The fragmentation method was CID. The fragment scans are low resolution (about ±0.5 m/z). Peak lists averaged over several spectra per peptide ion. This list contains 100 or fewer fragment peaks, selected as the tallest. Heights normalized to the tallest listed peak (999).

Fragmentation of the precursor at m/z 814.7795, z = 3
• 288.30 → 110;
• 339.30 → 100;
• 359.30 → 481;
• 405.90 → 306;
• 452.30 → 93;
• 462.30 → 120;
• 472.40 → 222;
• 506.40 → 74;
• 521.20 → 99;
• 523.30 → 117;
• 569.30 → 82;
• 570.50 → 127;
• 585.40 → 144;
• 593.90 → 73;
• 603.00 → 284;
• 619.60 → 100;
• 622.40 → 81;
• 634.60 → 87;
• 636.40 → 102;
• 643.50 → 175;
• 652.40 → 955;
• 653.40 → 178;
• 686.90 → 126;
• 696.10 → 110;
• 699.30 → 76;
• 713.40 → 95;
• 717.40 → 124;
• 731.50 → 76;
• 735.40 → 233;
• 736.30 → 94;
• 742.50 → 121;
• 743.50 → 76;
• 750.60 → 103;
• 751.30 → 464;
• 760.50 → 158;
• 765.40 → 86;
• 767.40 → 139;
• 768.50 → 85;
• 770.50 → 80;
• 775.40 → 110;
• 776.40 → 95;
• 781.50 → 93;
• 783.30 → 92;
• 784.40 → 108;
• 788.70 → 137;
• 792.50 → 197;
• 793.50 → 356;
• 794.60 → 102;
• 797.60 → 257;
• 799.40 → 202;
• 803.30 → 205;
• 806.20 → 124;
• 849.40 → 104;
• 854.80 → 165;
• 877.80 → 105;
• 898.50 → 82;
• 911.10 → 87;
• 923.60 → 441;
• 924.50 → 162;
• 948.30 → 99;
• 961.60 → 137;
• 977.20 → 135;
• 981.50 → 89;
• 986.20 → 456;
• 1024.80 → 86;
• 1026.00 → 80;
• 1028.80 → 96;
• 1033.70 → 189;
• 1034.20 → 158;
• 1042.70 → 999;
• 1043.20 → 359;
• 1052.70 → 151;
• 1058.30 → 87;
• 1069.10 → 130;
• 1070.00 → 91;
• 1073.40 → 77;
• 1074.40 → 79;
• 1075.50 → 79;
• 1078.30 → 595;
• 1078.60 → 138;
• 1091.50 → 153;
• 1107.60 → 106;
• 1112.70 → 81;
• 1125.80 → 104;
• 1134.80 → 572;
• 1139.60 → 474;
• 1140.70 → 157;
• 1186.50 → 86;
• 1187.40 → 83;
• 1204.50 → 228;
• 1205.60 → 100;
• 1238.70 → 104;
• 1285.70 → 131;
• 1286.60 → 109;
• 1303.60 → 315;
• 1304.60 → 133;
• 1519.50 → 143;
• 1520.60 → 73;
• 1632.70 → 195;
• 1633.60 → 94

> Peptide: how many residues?
It has 21 residues.

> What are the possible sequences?
1. EVYETLNNQLVSELPQLIALR 0.99

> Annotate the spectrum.
y2 288.30, y3 359.30, y7++ 405.90, y8++ 462.30, y4 472.40, b4 521.20, y10++ 570.50, y5 585.40, b10-H2O++ 593.90, b10++ 603.00, b5 622.40, b11-H2O++ 643.50, b11++ 652.40, b12++ 696.10, y6 713.40, b6-H2O 717.40, y13-H2O++ 731.50, b6 735.40, b6 13C 736.30, b13-H2O++ 751.30, b13++ 760.50, y7-H2O 792.50, y7-NH3 793.50, y7-NH3 13C 794.60, y14++ 797.60, b7 849.40, y15++ 854.80, y16++ 911.10, y8 923.60, y8 13C 924.50, y17++ 961.60, b17-H2O++ 977.20, b17++ 986.20, b18-H2O++ 1033.70, b18++ 1042.70, y9 1052.70, b9-H2O 1073.40, b9-NH3 1074.40, b19++ 1078.30, b9 1091.50, y19++ 1107.60, b20-H2O++ 1125.80, b20++ 1134.80, y10 1139.60, y10 13C 1140.70, b10 1204.50, b10 13C 1205.60, y11 1238.70, b11 1303.60, b11 13C 1304.60, b14 1632.70, b14 13C 1633.60

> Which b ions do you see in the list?
b4, b5, b6, b7, b9, b10, b11, b12, b13, b14, b17, b18, b19 and b20.

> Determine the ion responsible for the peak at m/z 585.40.
That's y5 at m/z 585.40, in other words the last 5 residues (LIALR), charge 1+.

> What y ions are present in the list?
y2, y3, y4, y5, y6, y7, y8, y9, y10, y11, y14, y15, y16, y17 and y19.